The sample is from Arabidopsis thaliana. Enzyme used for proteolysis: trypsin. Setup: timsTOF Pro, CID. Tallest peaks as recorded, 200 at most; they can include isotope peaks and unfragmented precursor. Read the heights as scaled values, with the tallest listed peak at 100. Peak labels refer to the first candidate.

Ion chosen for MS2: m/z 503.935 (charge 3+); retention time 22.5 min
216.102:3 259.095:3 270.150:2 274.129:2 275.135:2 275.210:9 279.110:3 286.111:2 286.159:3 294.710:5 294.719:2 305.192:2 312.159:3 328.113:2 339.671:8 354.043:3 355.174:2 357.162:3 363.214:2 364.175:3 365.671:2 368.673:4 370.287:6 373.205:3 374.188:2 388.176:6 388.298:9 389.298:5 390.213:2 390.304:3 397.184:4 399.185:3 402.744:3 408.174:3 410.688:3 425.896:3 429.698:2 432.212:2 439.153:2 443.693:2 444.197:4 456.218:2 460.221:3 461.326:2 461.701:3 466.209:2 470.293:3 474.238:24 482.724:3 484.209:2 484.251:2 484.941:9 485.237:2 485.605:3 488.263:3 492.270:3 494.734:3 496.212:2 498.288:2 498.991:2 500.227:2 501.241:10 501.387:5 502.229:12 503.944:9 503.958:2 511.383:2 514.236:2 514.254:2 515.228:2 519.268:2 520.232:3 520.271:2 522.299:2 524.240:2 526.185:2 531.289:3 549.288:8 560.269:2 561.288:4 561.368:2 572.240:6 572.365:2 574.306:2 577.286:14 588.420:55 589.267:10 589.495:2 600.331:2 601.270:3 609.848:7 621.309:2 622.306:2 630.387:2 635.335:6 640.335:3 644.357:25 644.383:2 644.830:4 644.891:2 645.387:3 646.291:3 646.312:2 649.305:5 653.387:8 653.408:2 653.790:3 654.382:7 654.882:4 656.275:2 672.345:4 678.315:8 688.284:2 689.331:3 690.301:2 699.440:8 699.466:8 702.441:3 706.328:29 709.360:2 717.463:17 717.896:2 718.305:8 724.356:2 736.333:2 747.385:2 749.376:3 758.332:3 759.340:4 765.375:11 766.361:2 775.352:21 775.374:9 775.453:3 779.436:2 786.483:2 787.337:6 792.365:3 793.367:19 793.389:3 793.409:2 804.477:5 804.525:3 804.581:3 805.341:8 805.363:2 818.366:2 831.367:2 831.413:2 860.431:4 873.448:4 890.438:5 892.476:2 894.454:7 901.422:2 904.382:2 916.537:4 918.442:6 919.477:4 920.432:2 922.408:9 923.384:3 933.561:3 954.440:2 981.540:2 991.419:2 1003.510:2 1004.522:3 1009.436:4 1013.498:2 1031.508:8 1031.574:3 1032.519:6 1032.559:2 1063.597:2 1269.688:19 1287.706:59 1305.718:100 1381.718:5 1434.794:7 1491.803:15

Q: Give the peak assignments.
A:
mz,ion
259.095,internal EE
275.210,y2
294.710,y5^2
370.287,y3-18
388.176,b7-18^2
388.298,y3
389.298,y3 isotope
397.184,b7^2
402.744,y7^2
461.701,b8^2
496.212,b9-18^2
501.387,y4
502.229,internal SREE
503.944,precursor^3
549.288,a5
577.286,b5
588.420,y5
609.848,y10^2
644.357,y11-18^2
699.440,y6-18
706.328,b6
717.463,y6
717.896,y12-18^2
775.352,b7-18
786.483,y7-18
793.367,b7
804.477,y7
904.382,b8-18
922.408,b8
991.419,b9-18
1009.436,b9
1287.706,y11-18
1305.718,y11
1434.794,y12-18

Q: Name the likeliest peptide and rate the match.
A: GFSREESESLLKK (prob. 0.99)